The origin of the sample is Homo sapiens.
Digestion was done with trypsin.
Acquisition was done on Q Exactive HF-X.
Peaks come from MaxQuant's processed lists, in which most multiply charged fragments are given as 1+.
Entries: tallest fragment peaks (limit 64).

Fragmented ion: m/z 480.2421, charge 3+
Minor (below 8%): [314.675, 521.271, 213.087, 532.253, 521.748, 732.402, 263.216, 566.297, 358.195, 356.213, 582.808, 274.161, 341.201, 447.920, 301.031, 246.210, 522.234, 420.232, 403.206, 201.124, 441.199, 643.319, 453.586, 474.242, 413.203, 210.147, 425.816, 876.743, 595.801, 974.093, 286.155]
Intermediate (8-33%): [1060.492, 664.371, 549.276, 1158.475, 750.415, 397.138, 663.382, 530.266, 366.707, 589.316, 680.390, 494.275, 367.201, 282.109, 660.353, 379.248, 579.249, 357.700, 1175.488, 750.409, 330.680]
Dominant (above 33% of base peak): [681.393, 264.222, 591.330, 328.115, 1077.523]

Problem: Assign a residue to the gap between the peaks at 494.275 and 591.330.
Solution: The step is 97.055; proline (P) has residue mass 97.053 and matches it.

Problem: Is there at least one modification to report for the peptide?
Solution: Yes, list a heavy SILAC label on R2, a SILAC label on K5, phosphorylation on S6 and a SILAC label on K11.

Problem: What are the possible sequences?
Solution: QR[Label:13C(6)]EEK[Label:2H(4)]S[Phospho]PDDLK[Label:2H(4)]
Confidence in the match: very strong

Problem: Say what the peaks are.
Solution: {"213.087": "int PD", "246.210": "y2-H2O+", "264.222": "y2+", "274.161": "b2-NH3+", "328.115": "int PDD", "330.680": "y6-H3PO4++", "341.201": "b5++", "379.248": "y3+", "403.206": "b3-NH3+", "420.232": "b3+", "441.199": "int PDDL", "474.242": "prec-H2O+++", "494.275": "y4+", "522.234": "b8-NH3++", "532.253": "b4-NH3+", "549.276": "b4+", "579.249": "b9-H2O++", "591.330": "y5+", "595.801": "b10-H3PO4++", "660.353": "y6-H3PO4+", "663.382": "b5-H2O+", "664.371": "b5-NH3+", "681.393": "b5+", "750.415": "b6-H3PO4+", "1077.523": "b9-H3PO4+", "1158.475": "b9-NH3+", "1175.488": "b9+"}

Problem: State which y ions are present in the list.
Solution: y2, y3, y4 and y5.

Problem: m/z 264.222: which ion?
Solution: mz=264.222; ion=y2+; description=the last 2 residues (LK), charge 1+